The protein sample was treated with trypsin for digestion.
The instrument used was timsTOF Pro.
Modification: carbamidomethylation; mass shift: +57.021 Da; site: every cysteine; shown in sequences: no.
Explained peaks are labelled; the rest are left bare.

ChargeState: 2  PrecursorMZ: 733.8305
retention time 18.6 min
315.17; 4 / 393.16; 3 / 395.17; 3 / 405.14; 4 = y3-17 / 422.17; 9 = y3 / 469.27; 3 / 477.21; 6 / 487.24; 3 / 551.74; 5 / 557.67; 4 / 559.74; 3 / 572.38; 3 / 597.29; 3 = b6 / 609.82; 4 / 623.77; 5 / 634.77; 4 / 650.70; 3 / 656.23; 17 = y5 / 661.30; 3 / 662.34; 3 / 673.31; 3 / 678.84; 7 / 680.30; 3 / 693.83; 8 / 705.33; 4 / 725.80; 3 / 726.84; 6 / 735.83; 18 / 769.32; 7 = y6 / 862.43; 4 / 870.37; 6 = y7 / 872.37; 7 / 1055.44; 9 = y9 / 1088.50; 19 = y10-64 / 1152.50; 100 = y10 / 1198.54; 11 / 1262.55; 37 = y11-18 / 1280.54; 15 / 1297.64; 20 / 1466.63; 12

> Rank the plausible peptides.
SVQPGQTISM[Oxidation]DCK
How sure: 99%
Alternative assignments: none close

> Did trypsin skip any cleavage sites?
No.

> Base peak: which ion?
m/z 1152.50, ion y10, the last 10 residues (PGQTISMDCK), charge 1+.

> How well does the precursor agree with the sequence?
The calculated m/z is 733.8343, so the error is -5.2 ppm.

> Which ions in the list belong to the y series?
y3, y5, y6, y7, y9 and y10.